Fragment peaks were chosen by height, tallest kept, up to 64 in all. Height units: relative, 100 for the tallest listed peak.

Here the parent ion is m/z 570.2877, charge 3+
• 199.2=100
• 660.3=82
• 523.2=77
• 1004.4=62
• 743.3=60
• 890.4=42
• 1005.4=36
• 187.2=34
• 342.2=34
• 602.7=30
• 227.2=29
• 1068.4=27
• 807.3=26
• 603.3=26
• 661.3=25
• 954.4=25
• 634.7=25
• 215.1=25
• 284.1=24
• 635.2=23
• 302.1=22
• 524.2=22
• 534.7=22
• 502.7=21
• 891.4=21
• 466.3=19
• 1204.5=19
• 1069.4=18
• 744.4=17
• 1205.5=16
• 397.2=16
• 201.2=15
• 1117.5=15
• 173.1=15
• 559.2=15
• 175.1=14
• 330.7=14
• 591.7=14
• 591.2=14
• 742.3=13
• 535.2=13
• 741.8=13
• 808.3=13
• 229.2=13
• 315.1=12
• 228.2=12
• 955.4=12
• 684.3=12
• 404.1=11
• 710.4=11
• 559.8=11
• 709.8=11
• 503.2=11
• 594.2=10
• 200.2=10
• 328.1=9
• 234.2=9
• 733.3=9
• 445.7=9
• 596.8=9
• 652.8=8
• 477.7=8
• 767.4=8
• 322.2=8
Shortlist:
1) ILDVSLNFM(+15.99)HGGSFR (0.99)
Mods: oxidation on M9
Formula: C76H117N21O22S
Error: +0.6 ppm
Share of listed intensity explained: 47%
Cleavages seen: 12 of 14
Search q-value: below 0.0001
From protein: C-methyltransferase (Tery_2265, Q112T1)
Position in protein: 247-261
Observed mass: 1707.841 Da
Order not fixed by the main ion series: G12-S13
Marked peaks: y1 at 175.1, a2 at 199.2, b2 at 227.2, y2 at 322.2, y6^2+ at 330.7, b3 at 342.2, y7^2+ at 404.1, y4 at 466.3, y8^2+ at 477.7, y5 at 523.2, y5 isotope at 524.2, y9^2+ at 534.7, y10^2+ at 591.7, b10^2+ at 594.2, y11^2+ at 634.7, y6 at 660.3, y6 isotope at 661.3, y12^2+ at 684.3, y13^2+ at 742.3, y7 at 807.3, y7 isotope at 808.3, y8 at 954.4, y8 isotope at 955.4, y9 at 1068.4, y9 isotope at 1069.4

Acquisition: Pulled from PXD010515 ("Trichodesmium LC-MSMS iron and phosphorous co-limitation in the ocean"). Material from Trichodesmium erythraeum IMS101 was analysed. Sample conditions: strain: IMS101. Digestion: trypsin. Analysis was carried out on Orbitrap Fusion. Low-resolution MS/MS; allow 0.5 m/z on fragment masses.